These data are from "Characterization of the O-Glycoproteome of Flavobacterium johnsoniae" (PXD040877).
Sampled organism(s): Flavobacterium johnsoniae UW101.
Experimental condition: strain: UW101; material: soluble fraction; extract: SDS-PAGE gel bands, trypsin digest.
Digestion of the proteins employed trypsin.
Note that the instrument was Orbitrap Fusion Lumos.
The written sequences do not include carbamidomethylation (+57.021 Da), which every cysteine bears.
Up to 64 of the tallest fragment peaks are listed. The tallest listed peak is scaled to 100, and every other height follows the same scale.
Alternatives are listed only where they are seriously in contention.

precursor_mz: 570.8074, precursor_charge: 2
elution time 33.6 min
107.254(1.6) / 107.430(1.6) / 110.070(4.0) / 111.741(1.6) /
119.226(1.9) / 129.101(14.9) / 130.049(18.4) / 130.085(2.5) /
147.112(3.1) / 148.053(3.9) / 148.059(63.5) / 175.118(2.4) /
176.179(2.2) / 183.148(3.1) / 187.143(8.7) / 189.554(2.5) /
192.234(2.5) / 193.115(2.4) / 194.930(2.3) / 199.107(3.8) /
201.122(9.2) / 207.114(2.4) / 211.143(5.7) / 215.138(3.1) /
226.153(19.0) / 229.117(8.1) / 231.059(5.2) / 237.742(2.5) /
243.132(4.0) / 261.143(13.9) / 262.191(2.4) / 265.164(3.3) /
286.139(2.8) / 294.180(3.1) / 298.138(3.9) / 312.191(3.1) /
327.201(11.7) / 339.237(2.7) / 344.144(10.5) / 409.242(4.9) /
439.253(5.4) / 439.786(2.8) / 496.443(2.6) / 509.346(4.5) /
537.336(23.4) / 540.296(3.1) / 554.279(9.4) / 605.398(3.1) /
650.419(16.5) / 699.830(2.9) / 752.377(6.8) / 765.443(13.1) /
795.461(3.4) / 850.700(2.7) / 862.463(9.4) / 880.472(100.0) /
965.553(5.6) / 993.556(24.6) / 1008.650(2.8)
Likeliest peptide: KPTPILDDLE
How sure: confident, 99%
Elemental formula: C51H85N11O18
Theoretical neutral mass: 1139.6074 Da
Explained intensity: 76%
Observed mass: 1139.600 Da
Order taken from the database: K1-P2, P4-I5
Peak annotations:
y(1)-H2O	130.049
y(1)	148.059
internal PI-CO	183.148
internal PT	199.107
internal LD-CO	201.122
internal PI	211.143
b(2)	226.153
internal LD	229.117
internal DD	231.059
y(2)-H2O	243.132
y(2)	261.143
internal TPI-H2O	294.180
internal TPI	312.191
b(3)	327.201
internal LDD	344.144
internal PTPI	409.242
internal PILD	439.253
b(5)	537.336
internal PILDD	554.279
b(6)	650.419
b(7)	765.443
b(8)-H2O	862.463
b(8)	880.472
b(9)	993.556